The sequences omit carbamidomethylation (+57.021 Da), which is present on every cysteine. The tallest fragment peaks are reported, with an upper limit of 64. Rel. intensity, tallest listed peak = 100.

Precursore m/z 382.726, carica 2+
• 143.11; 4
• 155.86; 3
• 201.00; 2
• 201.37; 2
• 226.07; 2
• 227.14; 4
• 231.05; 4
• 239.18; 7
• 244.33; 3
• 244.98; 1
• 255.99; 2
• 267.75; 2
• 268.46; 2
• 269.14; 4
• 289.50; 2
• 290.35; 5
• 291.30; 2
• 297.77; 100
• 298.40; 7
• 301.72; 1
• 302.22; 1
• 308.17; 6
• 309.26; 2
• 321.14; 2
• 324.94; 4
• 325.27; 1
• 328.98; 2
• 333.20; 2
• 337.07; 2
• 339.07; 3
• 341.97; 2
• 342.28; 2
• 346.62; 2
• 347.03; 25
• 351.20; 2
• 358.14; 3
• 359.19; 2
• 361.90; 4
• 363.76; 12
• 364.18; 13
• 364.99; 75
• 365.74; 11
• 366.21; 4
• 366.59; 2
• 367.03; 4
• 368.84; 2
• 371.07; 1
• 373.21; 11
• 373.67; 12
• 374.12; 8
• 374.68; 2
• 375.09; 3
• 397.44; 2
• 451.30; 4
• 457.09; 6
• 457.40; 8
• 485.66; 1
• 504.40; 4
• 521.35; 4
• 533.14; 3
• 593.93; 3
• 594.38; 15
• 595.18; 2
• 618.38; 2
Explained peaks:
a2	143.11
y2-NH3	227.14
y2	244.33
y5^2	297.77
b3	308.17
prec-H2O^2	373.67
y4	457.40
b5	521.35
y5	594.38
Likeliest peptide: GIHVNPK
Assignment confidence: 0.98
PTMs: none; Formula: C34H57N11O9; Calculated monoisotopic mass: 763.4341 Da; Explained intensity: 36%; Bond coverage: 3 of 6; From protein: Polyadenylation and cleavage factor homolog 4 (PCFS4, Q0WPF2); Location: 207-213

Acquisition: Taxon: Arabidopsis thaliana. Experimental condition: strain: Col-0; material: seedlings; time: 12 days growth; extract: Strep-Tactin affinity purification of TST-AGO1 complexes. Digestion protease: trypsin. Precursors were fragmented using CID; instrument: Orbitrap Fusion. MS2 resolution: low (0.5 m/z tolerance).